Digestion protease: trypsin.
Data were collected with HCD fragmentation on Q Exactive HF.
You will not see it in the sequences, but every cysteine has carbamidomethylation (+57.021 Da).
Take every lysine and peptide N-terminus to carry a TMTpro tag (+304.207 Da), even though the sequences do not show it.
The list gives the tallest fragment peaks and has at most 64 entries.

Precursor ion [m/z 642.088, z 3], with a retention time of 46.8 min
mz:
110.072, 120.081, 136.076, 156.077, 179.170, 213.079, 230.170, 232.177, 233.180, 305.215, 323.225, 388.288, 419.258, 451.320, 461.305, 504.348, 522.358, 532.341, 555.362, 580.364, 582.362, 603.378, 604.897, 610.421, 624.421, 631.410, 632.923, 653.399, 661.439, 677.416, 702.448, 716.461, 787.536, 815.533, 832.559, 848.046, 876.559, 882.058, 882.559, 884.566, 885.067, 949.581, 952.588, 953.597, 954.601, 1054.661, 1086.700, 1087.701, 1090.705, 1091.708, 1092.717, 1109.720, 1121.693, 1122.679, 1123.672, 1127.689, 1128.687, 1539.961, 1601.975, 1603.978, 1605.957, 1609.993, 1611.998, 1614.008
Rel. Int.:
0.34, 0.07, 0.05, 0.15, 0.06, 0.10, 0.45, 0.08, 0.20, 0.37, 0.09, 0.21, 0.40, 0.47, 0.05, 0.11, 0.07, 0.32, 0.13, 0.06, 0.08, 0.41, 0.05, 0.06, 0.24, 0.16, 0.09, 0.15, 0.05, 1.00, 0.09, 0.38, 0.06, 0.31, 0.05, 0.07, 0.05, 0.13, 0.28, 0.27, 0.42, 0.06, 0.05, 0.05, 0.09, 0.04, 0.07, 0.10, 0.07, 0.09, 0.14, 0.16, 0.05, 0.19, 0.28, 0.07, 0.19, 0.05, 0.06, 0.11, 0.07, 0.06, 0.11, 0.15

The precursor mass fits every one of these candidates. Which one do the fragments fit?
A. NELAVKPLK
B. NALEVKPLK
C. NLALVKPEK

C, i.e. NLALVKPEK.

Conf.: 99%
Marked peaks:
cleaved tag 305.215
b(1) 419.258
y(1) 451.320
a(2) 504.348
b(2) 532.341
y(4)²⁺ 555.362
y(2) 580.364
b(3) 603.378
y(5)²⁺ 604.897
b(6)²⁺ 624.421
y(6)²⁺ 661.439
y(3) 677.416
b(4) 716.461
a(5) 787.536
b(5) 815.533
y(4)-H2O 1091.708
y(4) 1109.720